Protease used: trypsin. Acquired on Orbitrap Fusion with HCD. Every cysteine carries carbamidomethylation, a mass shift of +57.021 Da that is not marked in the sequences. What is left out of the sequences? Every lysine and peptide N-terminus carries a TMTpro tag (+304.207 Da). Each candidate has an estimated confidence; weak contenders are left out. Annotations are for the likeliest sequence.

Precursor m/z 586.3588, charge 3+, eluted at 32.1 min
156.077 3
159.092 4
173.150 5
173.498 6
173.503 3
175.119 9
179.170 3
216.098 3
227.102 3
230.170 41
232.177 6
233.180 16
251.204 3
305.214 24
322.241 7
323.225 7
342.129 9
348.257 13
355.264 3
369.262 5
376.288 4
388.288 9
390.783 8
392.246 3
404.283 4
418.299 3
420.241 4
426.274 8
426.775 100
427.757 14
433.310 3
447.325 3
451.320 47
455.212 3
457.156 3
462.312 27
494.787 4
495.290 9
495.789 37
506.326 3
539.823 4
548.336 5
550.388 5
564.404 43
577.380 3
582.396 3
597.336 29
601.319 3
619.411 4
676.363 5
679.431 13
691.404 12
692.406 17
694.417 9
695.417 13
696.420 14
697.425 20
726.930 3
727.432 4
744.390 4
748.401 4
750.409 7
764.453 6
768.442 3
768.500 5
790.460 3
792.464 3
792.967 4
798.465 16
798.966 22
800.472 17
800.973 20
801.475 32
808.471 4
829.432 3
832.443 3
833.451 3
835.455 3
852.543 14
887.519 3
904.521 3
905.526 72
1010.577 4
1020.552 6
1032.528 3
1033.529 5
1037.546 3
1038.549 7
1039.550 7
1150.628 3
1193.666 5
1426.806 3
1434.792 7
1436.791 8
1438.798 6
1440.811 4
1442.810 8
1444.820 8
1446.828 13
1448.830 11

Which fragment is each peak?
y(1) at 451.320, y(2) at 564.404, y(3) at 679.431, y(4) at 808.471, y(5) at 905.526, y(6) at 1020.552, b(1)^2+ at 369.262, b(2) at 852.543, b(2)^2+ at 426.775, b(4)^2+ at 539.823, b(5) at 1193.666, b(5)^2+ at 597.336, y(1)-H2O at 433.310, y(4)-H2O at 790.460, y(5)-H2O at 887.519, internal-DPE at 342.129, internal-PEDI at 455.212, internal-DPED at 457.156, whole tag at 305.214

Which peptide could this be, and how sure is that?
KDPEDIK
Match probability: 99%

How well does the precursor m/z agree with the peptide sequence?
Using the theoretical m/z of 586.3590, one obtains an error of -0.4 ppm.

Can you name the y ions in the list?
y1, y2, y3, y4, y5 and y6.